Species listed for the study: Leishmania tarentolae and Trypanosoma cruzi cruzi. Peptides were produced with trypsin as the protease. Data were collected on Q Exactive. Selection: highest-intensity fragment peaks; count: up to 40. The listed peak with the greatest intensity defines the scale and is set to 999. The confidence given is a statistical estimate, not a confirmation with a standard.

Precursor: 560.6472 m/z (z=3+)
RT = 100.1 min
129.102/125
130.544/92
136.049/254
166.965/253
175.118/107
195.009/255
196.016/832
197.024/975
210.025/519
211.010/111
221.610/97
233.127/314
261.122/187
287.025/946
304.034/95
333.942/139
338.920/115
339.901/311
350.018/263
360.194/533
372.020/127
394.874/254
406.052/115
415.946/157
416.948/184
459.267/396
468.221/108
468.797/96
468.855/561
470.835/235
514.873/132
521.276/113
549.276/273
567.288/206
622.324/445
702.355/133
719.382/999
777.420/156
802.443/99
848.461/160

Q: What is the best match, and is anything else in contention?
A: GSVHSVPLALPYVQGR
Estimated probability: 0.99

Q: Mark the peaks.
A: {"y1": 175.12, "y3": 360.19, "y4": 459.27, "y5": 622.32, "y6": 719.38, "b5": 468.22, "b6": 567.29, "b8": 777.42, "b9": 848.46, "y6-NH3": 702.36, "b6-H2O": 549.28}

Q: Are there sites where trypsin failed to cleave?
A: No, none.

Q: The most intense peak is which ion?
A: That's y6 at m/z 719.382, in other words the last 6 residues (PYVQGR), charge 1+.